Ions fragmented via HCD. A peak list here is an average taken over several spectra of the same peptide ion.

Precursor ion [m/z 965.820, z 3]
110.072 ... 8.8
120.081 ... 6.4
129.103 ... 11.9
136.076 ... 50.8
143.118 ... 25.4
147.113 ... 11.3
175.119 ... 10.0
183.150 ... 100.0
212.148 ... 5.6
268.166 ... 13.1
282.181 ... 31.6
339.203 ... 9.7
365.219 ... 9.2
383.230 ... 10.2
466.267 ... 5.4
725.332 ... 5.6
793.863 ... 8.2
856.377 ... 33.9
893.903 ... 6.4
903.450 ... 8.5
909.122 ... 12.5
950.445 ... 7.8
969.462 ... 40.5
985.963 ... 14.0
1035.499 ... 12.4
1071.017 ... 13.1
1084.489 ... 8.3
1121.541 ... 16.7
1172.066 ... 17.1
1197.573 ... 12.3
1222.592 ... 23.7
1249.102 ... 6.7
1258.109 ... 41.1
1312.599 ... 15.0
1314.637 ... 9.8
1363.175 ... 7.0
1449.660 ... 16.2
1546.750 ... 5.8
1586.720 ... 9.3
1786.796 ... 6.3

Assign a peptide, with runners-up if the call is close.
GIPIATTTAVALAEHHDLDLPYC(+57.02)FNR
Chance of being right: 0.99

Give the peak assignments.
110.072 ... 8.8 [H immonium]
120.081 ... 6.4 [F immonium]
129.103 ... 11.9 [none]
136.076 ... 50.8 [Y immonium]
143.118 ... 25.4 [a2]
147.113 ... 11.3 [none]
175.119 ... 10.0 [y1]
183.150 ... 100.0 [none]
212.148 ... 5.6 [none]
268.166 ... 13.1 [b3]
282.181 ... 31.6 [internal-PIA]
339.203 ... 9.7 [none]
365.219 ... 9.2 [none]
383.230 ... 10.2 [internal-PIAT]
466.267 ... 5.4 [none]
725.332 ... 5.6 [y11++]
793.863 ... 8.2 [y12++]
856.377 ... 33.9 [y6]
893.903 ... 6.4 [y14++]
903.450 ... 8.5 [none]
909.122 ... 12.5 [y24+++]
950.445 ... 7.8 [y15++]
969.462 ... 40.5 [y7]
985.963 ... 14.0 [y16++]
1035.499 ... 12.4 [y17++]
1071.017 ... 13.1 [y18++]
1084.489 ... 8.3 [y8]
1121.541 ... 16.7 [y19++]
1172.066 ... 17.1 [y20++]
1197.573 ... 12.3 [y9]
1222.592 ... 23.7 [y21++]
1249.102 ... 6.7 [y22-H2O++]
1258.109 ... 41.1 [y22++]
1312.599 ... 15.0 [y10]
1314.637 ... 9.8 [none]
1363.175 ... 7.0 [y24++]
1449.660 ... 16.2 [y11]
1546.750 ... 5.8 [none]
1586.720 ... 9.3 [y12]
1786.796 ... 6.3 [y14]